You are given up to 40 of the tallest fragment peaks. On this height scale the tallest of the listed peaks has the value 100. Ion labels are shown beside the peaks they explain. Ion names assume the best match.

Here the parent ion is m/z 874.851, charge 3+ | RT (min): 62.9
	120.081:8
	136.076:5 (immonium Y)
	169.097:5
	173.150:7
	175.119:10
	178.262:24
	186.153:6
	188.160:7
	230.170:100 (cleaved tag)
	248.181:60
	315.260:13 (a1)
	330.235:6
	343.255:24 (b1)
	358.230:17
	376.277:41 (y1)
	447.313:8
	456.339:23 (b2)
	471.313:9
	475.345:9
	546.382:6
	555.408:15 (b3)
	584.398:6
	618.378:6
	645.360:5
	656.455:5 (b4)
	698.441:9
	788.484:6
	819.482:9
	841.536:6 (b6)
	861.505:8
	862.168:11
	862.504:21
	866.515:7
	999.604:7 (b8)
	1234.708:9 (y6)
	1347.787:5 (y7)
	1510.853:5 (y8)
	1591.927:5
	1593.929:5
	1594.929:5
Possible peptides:
* (+229.16)-LLVTQGASIYIENK(+229.16)EEK(+229.16) (firm)
Calculated mass: 2621.5249 Da
Intensity explained: 48%
Measured neutral mass: 2621.531 Da

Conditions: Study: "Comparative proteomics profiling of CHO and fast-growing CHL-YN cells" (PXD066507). This sample is of Cricetulus griseus origin. Experimental condition: tmt channels: CHO-K1-IgG cells, CHL-YN-IgG cells, lung tissue (triplicates); fraction: 24. Cleavage enzyme: trypsin. Fragmentation by HCD; spectra measured on Orbitrap Fusion Lumos.